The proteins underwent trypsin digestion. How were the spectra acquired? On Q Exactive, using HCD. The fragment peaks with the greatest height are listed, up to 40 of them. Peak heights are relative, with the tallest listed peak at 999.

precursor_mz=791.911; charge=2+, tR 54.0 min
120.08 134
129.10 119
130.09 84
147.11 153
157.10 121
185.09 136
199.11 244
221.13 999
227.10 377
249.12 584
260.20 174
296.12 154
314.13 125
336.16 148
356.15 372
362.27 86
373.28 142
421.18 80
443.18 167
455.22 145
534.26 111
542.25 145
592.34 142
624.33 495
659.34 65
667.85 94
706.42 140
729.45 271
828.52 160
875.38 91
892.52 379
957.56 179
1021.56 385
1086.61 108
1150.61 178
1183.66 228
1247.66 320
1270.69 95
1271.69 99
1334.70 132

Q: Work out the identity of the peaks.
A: a2+ 221.13 | b2+ 249.12 | y11++ 624.33 | y9+ 1021.56 | y8+ 892.52 | internal-PE 227.10 | internal-PEE 356.15 | y11+ 1247.66 | y7-CH4SO+ 729.45 | internal-PE-CO 199.11 | y11-CH4SO+ 1183.66 | y9-CH4SO+ 957.56 | y10+ 1150.61 | y2+ 260.20 | internal-SPEE 443.18 | y8-CH4SO+ 828.52 | internal-SPE-H2O 296.12 | y1+ 147.11 | b3+ 336.16 | internal-PEEVS 542.25 | internal-PEEV 455.22 | y3+ 373.28 | y6+ 706.42 | internal-SP 185.09 | imm F 120.08 | internal-SPE 314.13 | internal-SP-CO 157.10 | y1-H2O+ 129.10 | y10-CH4SO+ 1086.61 | y12-CH4SO+ M+1 1271.69 | y12-CH4SO+ 1270.69 | y12++ 667.85 | y1-NH3+ 130.09 | internal-VSSM[Oxidation] 421.18

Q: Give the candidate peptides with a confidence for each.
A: TFSPEEVSSM[Oxidation]VLLK
ID confidence: almost certain, 99%

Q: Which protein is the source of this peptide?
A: Heat shock cognate 70 kDa protein 2 (hspE-1, Q557E0), residues 112 to 125.

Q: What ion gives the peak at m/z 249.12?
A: The m/z 249.12 peak is b2+, meaning the first 2 residues (TF), charge 1+.

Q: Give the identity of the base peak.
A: m/z 221.13: a2+, the first 2 residues (TF), charge 1+, minus CO.

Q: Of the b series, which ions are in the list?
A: b2 and b3.